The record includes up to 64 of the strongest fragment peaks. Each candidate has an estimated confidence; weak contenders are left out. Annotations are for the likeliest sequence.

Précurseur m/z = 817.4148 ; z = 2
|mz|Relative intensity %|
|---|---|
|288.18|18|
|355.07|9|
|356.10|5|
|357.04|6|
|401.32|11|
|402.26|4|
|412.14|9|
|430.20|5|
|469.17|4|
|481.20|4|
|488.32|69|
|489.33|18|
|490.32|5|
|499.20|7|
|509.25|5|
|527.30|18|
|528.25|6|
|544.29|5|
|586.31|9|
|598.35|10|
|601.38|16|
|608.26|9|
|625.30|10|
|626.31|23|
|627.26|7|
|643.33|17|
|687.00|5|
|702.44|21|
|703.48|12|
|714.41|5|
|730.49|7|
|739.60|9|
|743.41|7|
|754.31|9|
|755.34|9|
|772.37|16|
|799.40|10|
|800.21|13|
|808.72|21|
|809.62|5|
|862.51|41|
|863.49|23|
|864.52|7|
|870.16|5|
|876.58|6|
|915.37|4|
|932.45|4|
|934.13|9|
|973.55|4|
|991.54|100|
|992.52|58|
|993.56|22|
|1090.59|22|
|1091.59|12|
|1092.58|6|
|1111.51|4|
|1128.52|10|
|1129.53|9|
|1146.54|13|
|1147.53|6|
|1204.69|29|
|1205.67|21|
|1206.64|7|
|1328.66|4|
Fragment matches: 288.18 y2 +LR; 401.32 y3 +I; 488.32 y4 +S; 601.38 y5 +I; 702.44 y6 +T; 862.51 y7 +C(cam); 991.54 y8 +E; 1090.59 y9 +V; 1204.69 y10 +N; 739.60 y12^2 +SE(cam); 430.20 b4; 544.29 b5 +N; 643.33 b6 +V; 772.37 b7 +E; 932.45 b8 +C(cam); 1146.54 b10 +TI; 973.55 y8-H2O; 687.00 y11-H2O^2; 412.14 b4-H2O; 527.30 b5-NH3; 625.30 b6-H2O; 626.31 b6-NH3; 754.31 b7-H2O; 755.34 b7-NH3; 915.37 b8-NH3; 1128.52 b10-H2O; 1328.66 b12-H2O; 808.72 precursor-H2O^2; 489.33 y4 iso1; 528.25 b5-NH3 iso1; 627.26 b6-NH3 iso1; 703.48 y6 iso1; 863.49 y7 iso1; 992.52 y8 iso1; 1091.59 y9 iso1; 1147.53 b10 iso1; 1205.67 y10 iso1
Matches:
1. VGSE(cam)NVEC(cam)TISILR: 65%
2. (cam)-VGSENVEC(cam)TISILR: 10%
Measured neutral mass: 1632.815 Da

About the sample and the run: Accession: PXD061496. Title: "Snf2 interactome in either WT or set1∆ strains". The sample was sourced from Saccharomyces cerevisiae. Experimental condition: material: Snf2-GFP affinity purification; extract: GFP nanobody pull-down, in-gel trypsin digest. Peptides were produced with trypsin as the protease. These spectra were measured on Orbitrap Fusion. Fragment m/z values are accurate only to about 0.5.